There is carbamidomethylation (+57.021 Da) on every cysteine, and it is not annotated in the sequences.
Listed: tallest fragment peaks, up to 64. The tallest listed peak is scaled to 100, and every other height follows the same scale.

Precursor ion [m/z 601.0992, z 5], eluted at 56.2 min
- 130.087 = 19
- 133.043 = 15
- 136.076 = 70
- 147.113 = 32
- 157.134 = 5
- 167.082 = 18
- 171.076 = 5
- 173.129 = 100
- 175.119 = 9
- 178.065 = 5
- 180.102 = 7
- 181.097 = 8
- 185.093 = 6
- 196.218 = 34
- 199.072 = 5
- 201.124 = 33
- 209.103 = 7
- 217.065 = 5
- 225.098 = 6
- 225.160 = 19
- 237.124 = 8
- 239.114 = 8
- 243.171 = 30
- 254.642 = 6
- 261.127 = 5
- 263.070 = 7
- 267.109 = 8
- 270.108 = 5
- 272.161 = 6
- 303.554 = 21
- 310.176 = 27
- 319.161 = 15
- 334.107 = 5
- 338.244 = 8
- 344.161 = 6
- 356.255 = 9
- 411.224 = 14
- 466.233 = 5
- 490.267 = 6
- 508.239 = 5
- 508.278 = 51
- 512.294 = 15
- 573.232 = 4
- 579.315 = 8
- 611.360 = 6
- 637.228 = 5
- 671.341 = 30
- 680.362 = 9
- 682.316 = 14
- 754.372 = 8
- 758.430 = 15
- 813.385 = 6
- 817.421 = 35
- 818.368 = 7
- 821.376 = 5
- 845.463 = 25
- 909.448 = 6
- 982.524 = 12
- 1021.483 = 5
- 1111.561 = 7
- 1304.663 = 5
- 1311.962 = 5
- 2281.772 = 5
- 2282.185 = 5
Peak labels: 147.113 [y1]; 310.176 [y2]; 411.224 [y3]; 508.278 [y4]; 254.642 [y4 2+]; 671.341 [y5]; 818.368 [y6]; 466.233 [y7 2+]; 201.124 [b2]; 272.161 [b3]; 813.385 [b8]; 1021.483 [b10]; 1304.663 [b13]; 130.087 [y1-NH3]; 490.267 [y4-H2O]; 754.372 [y6-CH4SO]; 173.129 [a2]; 167.082 [internal PS-H2O]; 185.093 [internal PS]; 209.103 [internal AH]; 225.098 [internal HS]; 239.114 [internal HE-CO]; 261.127 [internal LM[Oxidation]]; 267.109 [internal HE]; 136.076 [Imm-Y]
Call: TVAAHEFGHALGLAHSTDPSALM[Oxidation]YPTYK (confidence 0.90)
Mods: oxidation on M23
Chemical formula: C135H201N35O41S
Theoretical neutral mass: 3000.4440 Da
Precursor error: +5.2 ppm
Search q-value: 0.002
Taxon: Equus caballus
Measured neutral mass: 3000.460 Da

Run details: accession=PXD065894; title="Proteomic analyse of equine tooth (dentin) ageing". Sample origin: Equus caballus. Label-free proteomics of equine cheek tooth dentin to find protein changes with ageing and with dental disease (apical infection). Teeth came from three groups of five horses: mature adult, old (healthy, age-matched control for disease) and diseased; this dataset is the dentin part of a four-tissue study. Experimental condition: material: dentin. Cleavage enzyme: trypsin. Note that the instrument was Q Exactive HF.